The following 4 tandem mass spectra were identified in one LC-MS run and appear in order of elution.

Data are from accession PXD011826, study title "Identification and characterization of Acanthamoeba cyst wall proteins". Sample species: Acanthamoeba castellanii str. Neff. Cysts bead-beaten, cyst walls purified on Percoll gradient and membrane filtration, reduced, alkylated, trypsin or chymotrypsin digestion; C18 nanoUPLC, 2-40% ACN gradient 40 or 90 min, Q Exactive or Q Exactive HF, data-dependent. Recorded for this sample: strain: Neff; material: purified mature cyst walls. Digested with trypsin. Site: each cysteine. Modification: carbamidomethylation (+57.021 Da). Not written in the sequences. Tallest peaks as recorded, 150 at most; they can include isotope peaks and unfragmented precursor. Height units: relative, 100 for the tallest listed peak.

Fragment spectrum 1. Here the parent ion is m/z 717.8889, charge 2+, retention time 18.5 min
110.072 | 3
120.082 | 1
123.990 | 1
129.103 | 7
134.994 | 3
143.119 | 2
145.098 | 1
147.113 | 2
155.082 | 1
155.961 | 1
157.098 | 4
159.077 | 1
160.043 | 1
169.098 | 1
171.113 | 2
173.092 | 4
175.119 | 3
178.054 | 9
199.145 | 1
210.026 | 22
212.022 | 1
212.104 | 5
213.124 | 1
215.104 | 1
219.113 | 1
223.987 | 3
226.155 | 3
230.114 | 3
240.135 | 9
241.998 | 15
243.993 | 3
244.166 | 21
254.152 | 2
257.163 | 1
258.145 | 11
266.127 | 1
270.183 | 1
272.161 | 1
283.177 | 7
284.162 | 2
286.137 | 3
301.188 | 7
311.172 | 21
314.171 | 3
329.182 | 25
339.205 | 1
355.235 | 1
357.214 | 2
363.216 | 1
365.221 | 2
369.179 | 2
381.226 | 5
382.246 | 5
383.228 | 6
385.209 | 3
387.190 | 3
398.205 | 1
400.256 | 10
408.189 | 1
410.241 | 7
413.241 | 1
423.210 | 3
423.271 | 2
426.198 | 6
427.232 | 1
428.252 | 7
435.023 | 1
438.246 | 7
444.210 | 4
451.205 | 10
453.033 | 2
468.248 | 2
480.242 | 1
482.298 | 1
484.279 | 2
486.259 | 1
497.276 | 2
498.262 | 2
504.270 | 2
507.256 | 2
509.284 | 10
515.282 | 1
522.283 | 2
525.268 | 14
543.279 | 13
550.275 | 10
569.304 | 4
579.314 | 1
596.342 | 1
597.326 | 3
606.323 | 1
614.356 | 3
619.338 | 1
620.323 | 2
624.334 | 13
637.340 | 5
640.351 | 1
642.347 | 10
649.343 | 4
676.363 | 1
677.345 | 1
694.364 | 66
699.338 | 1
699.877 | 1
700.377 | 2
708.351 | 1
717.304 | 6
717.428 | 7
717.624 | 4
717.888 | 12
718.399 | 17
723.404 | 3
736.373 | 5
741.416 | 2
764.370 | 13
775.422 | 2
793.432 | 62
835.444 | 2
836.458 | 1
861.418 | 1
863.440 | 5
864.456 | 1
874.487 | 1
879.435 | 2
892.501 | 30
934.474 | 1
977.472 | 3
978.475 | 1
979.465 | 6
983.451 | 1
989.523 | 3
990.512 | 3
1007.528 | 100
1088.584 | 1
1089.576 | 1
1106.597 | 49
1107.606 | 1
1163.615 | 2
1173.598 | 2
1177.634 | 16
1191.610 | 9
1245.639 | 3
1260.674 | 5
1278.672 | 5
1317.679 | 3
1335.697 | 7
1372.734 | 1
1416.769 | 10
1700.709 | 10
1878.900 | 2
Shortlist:
#1 VGTAVDVVGQAGHPK (0.99)
Assignments: 110.072 = immonium H | 129.103 = a2 | 143.119 = AV-28 internal | 145.098 = TA-28 internal | 147.113 = y1 | 155.082 = TA-18 internal | 157.098 = b2 | 159.077 = GT internal | 171.113 = AV internal | 173.092 = TA internal | 199.145 = VV internal | 212.104 = GTA-18 internal | 215.104 = VD internal | 226.155 = y2-18 | 230.114 = GTA internal | 240.135 = b3-18 | 244.166 = y2 | 254.152 = TAV-18 internal | 258.145 = b3 | 266.127 = AGH internal | 272.161 = TAV internal | 301.188 = a4 | 311.172 = b4-18 | 314.171 = VDV internal | 329.182 = b4 | 363.216 = y3-18 | 381.226 = y3 | 385.209 = AVDV internal | 387.190 = TAVD internal | 400.256 = a5 | 410.241 = b5-18 | 413.241 = VDVV internal | 428.252 = b5 | 438.246 = y4 | 504.270 = y10^2+ | 509.284 = y5 | 515.282 = a6 | 525.268 = b6-18 | 543.279 = b6 | 614.356 = a7 | 624.334 = b7-18 | 637.340 = y6 | 642.347 = b7 | 694.364 = y7 | 717.888 = parent^2+ | 723.404 = b8-18 | 741.416 = b8 | 793.432 = y8 | 892.501 = y9 | 989.523 = y10-18 | 1007.528 = y10 | 1088.584 = y11-18 | 1106.597 = y11 | 1107.606 = y11 iso1 | 1163.615 = a13 | 1173.598 = b13-18 | 1177.634 = y12 | 1191.610 = b13 | 1260.674 = y13-18 | 1278.672 = y13 | 1335.697 = y14

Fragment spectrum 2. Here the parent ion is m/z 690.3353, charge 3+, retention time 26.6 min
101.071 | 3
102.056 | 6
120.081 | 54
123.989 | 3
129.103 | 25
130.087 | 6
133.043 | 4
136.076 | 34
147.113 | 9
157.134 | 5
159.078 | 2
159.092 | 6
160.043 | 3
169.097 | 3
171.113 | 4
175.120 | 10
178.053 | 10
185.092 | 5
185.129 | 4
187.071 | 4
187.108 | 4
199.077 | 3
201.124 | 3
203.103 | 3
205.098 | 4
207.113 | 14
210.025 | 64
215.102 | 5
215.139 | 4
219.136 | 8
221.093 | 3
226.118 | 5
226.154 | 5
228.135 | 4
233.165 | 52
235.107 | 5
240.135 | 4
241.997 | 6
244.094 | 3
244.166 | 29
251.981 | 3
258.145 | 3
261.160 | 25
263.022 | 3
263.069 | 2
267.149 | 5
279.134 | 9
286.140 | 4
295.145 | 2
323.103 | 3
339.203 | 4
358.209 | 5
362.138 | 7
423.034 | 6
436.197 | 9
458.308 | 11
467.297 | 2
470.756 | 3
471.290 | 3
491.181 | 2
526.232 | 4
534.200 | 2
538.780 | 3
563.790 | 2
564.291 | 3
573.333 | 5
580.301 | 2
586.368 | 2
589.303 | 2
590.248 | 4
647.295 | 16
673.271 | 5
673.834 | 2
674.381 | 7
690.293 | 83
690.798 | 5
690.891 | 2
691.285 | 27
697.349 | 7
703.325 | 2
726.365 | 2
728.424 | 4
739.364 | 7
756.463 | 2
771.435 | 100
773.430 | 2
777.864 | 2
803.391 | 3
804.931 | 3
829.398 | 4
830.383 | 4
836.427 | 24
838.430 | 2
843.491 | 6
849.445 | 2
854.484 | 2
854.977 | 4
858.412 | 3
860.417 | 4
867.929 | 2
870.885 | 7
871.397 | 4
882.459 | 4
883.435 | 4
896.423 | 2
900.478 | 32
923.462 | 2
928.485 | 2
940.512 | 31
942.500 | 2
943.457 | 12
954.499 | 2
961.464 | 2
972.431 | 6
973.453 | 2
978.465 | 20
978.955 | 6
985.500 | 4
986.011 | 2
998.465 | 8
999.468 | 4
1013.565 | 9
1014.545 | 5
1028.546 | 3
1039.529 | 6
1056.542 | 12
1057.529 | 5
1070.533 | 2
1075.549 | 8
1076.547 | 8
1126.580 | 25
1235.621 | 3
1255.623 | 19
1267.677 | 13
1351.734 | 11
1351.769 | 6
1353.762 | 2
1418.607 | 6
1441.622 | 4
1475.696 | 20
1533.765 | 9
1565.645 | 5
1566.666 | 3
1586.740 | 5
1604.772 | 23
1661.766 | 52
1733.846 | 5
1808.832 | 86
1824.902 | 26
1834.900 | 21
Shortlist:
#1 IFFGEGYEGEPDKELNPK (0.99)
Assignments: 102.056 = immonium E | 120.081 = immonium F | 129.103 = y1-18 | 130.087 = y1-17 | 136.076 = immonium Y | 147.113 = y1 | 159.078 = GE-28 internal | 187.071 = GE internal | 205.098 = FG internal | 221.093 = GY internal | 226.154 = y2-18 | 228.135 = LN internal | 233.165 = a2 | 240.135 = KE-18 internal | 244.094 = GEG internal | 244.166 = y2 | 258.145 = KE internal | 261.160 = b2 | 267.149 = FF-28 internal | 295.145 = FF internal | 358.209 = y3 | 470.756 = y8^2+ | 471.290 = y4 | 563.790 = y10^2+ | 697.349 = PDKELN internal | 728.424 = y6 | 896.423 = y16-17^2+ | 940.512 = y8 | 978.465 = y17^2+ | 1126.580 = y10 | 1255.623 = y11 | 1475.696 = y13 | 1586.740 = y14-18 | 1604.772 = y14 | 1661.766 = y15 | 1808.832 = y16

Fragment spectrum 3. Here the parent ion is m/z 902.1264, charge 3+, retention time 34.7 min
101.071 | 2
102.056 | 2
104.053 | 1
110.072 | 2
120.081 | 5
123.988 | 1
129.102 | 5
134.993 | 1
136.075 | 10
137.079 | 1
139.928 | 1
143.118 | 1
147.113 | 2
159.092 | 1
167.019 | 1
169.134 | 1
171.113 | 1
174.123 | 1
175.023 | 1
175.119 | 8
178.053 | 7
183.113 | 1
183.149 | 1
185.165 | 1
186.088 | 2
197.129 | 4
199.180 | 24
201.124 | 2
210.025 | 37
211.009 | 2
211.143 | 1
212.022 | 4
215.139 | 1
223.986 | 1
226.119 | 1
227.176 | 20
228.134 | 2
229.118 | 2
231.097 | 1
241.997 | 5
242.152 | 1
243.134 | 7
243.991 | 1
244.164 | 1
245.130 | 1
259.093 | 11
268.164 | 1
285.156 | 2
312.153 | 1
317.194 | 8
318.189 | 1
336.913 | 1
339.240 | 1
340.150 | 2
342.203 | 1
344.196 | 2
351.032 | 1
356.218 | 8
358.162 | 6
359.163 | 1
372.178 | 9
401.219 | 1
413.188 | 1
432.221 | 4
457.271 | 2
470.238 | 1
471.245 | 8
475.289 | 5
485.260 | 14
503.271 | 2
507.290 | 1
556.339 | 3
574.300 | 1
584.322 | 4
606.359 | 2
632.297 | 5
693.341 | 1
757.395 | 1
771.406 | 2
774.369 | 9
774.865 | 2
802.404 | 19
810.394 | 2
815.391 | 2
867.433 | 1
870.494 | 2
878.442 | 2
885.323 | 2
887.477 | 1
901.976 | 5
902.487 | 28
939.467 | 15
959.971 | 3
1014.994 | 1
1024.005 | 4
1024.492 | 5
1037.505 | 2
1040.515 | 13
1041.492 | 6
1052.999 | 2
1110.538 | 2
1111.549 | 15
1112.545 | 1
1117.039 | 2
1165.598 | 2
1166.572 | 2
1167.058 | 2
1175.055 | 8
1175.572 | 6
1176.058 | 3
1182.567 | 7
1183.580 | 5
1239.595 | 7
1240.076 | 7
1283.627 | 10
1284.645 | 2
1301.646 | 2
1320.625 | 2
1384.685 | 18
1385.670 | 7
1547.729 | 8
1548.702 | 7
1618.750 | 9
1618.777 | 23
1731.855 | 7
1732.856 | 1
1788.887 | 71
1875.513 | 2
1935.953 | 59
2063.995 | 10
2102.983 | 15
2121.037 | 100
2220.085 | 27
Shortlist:
#1 ILEEVGQFGLAYTTAATHGLAEDAAR (0.99)
Assignments: 101.071 = immonium Q | 102.056 = immonium E | 110.072 = immonium H | 120.081 = immonium F | 136.075 = immonium Y | 137.079 = immonium Y iso1 | 143.118 = GL-28 internal | 171.113 = GL internal | 175.119 = y1 | 186.088 = GQ internal | 199.180 = a2 | 201.124 = EV-28 internal | 215.139 = LE-28 internal | 227.176 = b2 | 229.118 = EV internal | 231.097 = EE-28 internal | 242.152 = GLA internal | 243.134 = LE internal | 259.093 = EE internal | 285.156 = VGQ internal | 317.194 = y3 | 340.150 = EEV-18 internal | 356.218 = b3 | 358.162 = EEV internal | 359.163 = EEV internal iso1 | 372.178 = LEE internal | 432.221 = y4 | 470.238 = y9^2+ | 471.245 = LEEV internal | 485.260 = b4 | 584.322 = b5 | 632.297 = y6 | 774.369 = y15^2+ | 774.865 = y15^2+ iso1 | 802.404 = y8 | 939.467 = y9 | 959.971 = y19-17^2+ | 1024.005 = y20-17^2+ | 1040.515 = y10 | 1110.538 = y22^2+ | 1111.549 = y11 | 1112.545 = y11 iso1 | 1166.572 = y23-17^2+ | 1175.055 = y23^2+ | 1182.567 = y12 | 1183.580 = y12 iso1 | 1239.595 = y24^2+ | 1283.627 = y13 | 1384.685 = y14 | 1547.729 = y15 | 1618.777 = y16 | 1731.855 = y17 | 1732.856 = y17 iso1 | 1788.887 = y18 | 1935.953 = y19 | 2063.995 = y20 | 2102.983 = y21-18 | 2121.037 = y21 | 2220.085 = y22

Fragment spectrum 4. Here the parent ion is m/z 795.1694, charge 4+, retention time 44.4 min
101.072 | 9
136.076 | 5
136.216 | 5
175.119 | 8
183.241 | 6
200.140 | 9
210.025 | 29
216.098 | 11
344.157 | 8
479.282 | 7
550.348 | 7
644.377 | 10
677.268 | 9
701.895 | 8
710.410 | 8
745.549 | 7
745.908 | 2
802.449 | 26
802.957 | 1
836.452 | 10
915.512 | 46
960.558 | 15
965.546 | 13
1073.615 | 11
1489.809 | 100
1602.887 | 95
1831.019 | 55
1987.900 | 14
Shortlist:
#1 SQQYEAVLNESVNLISDVDLHLTHLALR (0.90)
Assignments: 101.072 = immonium Q | 136.076 = immonium Y | 175.119 = y1 | 216.098 = b2 | 344.157 = b3 | 644.377 = y11^2+ | 701.895 = y12^2+ | 915.512 = y16^2+ | 960.558 = y8 | 1489.809 = y13 | 1602.887 = y14